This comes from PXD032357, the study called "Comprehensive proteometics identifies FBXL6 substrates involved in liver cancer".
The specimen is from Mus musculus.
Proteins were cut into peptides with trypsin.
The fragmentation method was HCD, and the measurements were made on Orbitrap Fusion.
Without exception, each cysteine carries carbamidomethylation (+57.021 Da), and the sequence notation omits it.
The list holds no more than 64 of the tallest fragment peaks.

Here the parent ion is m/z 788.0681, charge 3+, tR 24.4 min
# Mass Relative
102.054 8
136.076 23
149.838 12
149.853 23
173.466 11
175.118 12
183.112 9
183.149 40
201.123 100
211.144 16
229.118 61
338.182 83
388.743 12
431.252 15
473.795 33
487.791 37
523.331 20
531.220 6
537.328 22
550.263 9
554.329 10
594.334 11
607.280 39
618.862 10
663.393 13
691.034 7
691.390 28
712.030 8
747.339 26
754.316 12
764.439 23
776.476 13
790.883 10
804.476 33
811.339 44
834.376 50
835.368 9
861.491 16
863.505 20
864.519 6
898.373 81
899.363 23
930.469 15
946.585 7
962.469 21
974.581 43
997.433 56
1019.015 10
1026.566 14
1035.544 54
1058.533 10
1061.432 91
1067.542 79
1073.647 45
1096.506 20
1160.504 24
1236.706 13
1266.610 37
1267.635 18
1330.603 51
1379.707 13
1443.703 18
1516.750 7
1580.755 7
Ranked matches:
* VEPITK[+114.0429]HIGLVYSGM[+15.9949]GPDYR: 99%
Monoisotopic mass: 2361.1787 Da | Matched intensity: 73% | Cleavages seen: 15 of 19 | Source protein: Proteasome subunit alpha type-2 (Psma2, P49722) | Position in protein: 65-84 | Stretches of unproven order: V1-E2, T5-K6, G9-L10, P17-D18
Peak labels:
102.054: imm. E
136.076: imm. Y
175.118: y1
183.149: internal PI-CO
201.123: a2
211.144: internal PI
229.118: b2
338.182: y2
531.220: y9++
550.263: y4
554.329: internal PITK[+114.0429]
594.334: internal ITK[+114.0429]H
607.280: y5
691.390: internal PITK[+114.0429]H
712.030: y18+++
747.339: y7-CH4SO
754.316: y6
764.439: b6-H2O
790.883: y14++
804.476: internal PITK[+114.0429]HI
811.339: y7
834.376: y8-CH4SO
898.373: y8
930.469: y16-CH4SO++
962.469: y16++
997.433: y9-CH4SO
1019.015: y17++
1035.544: y18-CH4SO++
1058.533: y18-H2O++
1061.432: y9
1067.542: y18++
1096.506: y10-CH4SO
1160.504: y10
1266.610: y12-CH4SO
1330.603: y12
1443.703: y13
1516.750: y14-CH4SO
1580.755: y14